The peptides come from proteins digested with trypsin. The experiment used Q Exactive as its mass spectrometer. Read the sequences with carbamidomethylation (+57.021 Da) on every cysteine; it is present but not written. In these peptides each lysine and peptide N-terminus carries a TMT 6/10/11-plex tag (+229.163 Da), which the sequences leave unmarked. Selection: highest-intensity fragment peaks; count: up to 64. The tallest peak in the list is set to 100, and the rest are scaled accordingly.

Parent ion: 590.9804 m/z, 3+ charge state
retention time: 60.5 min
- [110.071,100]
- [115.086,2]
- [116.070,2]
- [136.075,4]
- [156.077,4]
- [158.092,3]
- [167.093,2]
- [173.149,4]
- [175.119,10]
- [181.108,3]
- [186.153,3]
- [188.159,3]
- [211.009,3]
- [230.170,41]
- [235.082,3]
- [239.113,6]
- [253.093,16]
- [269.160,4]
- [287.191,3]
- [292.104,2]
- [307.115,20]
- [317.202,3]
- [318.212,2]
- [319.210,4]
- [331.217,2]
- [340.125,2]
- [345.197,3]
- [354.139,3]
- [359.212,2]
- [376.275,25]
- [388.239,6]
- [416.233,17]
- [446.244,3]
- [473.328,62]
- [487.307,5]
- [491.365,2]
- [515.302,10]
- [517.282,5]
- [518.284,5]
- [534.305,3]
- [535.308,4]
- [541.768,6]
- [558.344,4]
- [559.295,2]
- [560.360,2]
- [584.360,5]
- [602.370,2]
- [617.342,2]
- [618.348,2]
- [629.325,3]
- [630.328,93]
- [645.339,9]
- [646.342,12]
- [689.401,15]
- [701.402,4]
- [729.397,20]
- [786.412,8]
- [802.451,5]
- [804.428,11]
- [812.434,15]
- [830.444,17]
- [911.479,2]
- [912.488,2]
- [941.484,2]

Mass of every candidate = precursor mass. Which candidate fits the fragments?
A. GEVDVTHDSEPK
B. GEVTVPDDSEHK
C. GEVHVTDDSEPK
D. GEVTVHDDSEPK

A, that is, GEVDVTHDSEPK.

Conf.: 99%
Fragment matches: 110.071 immonium H, 630.328 b4, 473.328 y2, 230.170 cleaved tag, 376.275 y1, 729.397 b5, 416.233 b2, 830.444 b6, 253.093 HD internal, 812.434 b6-H2O, 689.401 y4, 804.428 y5, 515.302 b3, 786.412 y5-H2O, 541.768 b8(2+), 239.113 TH internal, 388.239 a2, 584.360 y3-H2O, 802.451 a6, 487.307 a3, 701.402 a5, 354.139 THD internal, 287.191 b1, 602.370 y3, 941.484 y6, 340.125 HDS internal